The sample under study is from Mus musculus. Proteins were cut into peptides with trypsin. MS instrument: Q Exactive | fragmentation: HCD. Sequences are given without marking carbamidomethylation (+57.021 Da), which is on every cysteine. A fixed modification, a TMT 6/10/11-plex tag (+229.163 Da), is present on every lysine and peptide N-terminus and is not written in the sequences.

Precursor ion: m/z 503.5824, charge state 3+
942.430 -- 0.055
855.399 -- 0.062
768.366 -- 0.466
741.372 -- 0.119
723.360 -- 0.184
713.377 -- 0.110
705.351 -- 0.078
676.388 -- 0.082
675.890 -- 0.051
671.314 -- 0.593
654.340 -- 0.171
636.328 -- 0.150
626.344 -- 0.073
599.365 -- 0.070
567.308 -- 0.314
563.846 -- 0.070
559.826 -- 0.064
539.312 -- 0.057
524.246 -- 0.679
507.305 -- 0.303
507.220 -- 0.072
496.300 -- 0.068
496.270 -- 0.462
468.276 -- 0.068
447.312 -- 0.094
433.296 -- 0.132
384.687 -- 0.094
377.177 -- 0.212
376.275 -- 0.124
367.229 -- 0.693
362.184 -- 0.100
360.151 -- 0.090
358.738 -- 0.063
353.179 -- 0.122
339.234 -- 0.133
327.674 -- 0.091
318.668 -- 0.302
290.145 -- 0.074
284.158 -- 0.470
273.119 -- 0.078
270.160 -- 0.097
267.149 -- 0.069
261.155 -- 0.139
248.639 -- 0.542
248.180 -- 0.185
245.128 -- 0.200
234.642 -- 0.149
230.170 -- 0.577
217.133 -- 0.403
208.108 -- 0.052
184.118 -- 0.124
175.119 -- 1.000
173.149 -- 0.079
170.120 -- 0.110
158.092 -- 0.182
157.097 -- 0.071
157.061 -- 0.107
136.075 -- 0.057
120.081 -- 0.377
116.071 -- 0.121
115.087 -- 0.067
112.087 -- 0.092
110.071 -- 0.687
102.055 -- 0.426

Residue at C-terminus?
That is arginine (R).

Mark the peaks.
175.119 y1 | 290.145 y2 | 377.177 y3 | 524.246 y4 | 671.314 y5 | 768.366 y6 | 384.687 y6^2 | 855.399 y7 | 942.430 y8 | 367.229 b1 | 184.118 b1^2 | 496.270 b2 | 248.639 b2^2 | 567.308 b3 | 284.158 b3^2 | 654.340 b4 | 327.674 b4^2 | 741.372 b5 | 158.092 y1-NH3 | 273.119 y2-NH3 | 360.151 y3-NH3 | 507.220 y4-NH3 | 636.328 b4-H2O | 318.668 b4-H2O^2 | 723.360 b5-H2O | 362.184 b5-H2O^2 | 339.234 a1 | 468.276 a2 | 539.312 a3 | 626.344 a4 | 713.377 a5 | 217.133 int(PF-CO) | 245.128 int(PF) | 102.055 immonium E | 110.071 immonium H | 112.087 immonium R-NH3 | 120.081 immonium F | 230.170 cleaved tag

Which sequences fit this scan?
HEASSPFFSDR
Est. probability: 99%

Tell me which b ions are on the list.
b1, b2, b3, b4 and b5.